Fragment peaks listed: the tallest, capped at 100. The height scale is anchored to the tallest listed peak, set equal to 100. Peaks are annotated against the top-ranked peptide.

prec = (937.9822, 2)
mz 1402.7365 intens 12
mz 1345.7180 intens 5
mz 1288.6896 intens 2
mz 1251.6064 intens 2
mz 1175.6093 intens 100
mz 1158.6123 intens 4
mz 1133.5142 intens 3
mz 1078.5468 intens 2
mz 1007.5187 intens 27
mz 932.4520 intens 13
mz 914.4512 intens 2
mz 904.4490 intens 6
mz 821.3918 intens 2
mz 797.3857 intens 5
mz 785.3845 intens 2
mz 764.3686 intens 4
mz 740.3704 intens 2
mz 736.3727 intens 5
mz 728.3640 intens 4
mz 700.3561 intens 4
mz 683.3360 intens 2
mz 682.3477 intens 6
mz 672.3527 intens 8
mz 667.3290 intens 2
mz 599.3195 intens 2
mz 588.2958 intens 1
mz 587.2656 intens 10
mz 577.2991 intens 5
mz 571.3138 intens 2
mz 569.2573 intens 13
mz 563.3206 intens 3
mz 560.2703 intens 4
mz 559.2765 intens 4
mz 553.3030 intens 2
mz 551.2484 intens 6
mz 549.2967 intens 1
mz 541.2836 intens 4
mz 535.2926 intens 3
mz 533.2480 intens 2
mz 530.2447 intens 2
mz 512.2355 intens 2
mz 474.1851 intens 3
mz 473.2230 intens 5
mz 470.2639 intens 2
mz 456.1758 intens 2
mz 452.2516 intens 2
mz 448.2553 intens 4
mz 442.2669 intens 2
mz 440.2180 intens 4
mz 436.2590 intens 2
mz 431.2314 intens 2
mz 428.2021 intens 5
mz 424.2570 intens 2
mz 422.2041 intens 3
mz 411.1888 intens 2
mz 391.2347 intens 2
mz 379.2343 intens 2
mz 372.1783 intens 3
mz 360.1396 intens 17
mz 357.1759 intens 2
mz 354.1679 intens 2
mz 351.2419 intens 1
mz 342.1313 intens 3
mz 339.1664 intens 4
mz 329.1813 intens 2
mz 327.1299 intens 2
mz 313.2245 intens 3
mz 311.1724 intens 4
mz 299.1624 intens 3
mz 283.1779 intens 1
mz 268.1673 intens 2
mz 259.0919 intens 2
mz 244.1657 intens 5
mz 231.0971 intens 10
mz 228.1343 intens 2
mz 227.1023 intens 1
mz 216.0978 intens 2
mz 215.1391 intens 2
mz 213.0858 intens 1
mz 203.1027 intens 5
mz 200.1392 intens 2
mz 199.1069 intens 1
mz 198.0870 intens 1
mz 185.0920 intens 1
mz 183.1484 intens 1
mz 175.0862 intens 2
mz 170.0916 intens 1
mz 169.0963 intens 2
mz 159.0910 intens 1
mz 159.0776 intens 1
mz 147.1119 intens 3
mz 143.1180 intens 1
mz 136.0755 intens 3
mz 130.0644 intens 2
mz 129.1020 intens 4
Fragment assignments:
y1-H2O: 129.1020
immonium Y: 136.0755
y1: 147.1119
int. PA: 169.0963
a2: 203.1027
b2-H2O: 213.0858
int. LGG: 228.1343
b2: 231.0971
y2: 244.1657
int. EE: 259.0919
int. GIP: 268.1673
b3-H2O: 342.1313
int. EEL-H2O: 354.1679
int. ELGG: 357.1759
b3: 360.1396
int. EEL: 372.1783
int. IPAP: 379.2343
y3: 391.2347
y4-NH3: 431.2314
y4: 448.2553
b4: 473.2230
b5-H2O: 512.2355
b5: 530.2447
y5-NH3: 560.2703
b6-H2O: 569.2573
y5: 577.2991
b6: 587.2656
int. PAPLGY: 599.3195
a7: 672.3527
b7-H2O: 682.3477
b7: 700.3561
y6: 740.3704
y7: 797.3857
y9: 1007.5187
y10: 1078.5468
y11: 1175.6093
y12: 1288.6896
y13: 1345.7180
y14: 1402.7365
Best match: TEELGGIPAPLGYEGFPK [confident, 99%]
Modified residues: none
Chemical formula: C87H131N19O27
Error: +2.0 ppm
Bonds covered: 15 of 17
From protein: Methionine aminopeptidase (map, B0MJD9)
Residues: 90-107
Organism: Anaerostipes caccae
Neutral mass: 1873.950 Da
Residues the ladder does not order: T1-E2, P10-L11

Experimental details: The study covers Anaerostipes caccae and Pseudoramibacter alactolyticus. Recorded for this sample: material: cells; time: mid-exponential phase. Protein cleavage by trypsin. The instrument was Q Exactive, and the fragmentation method was HCD.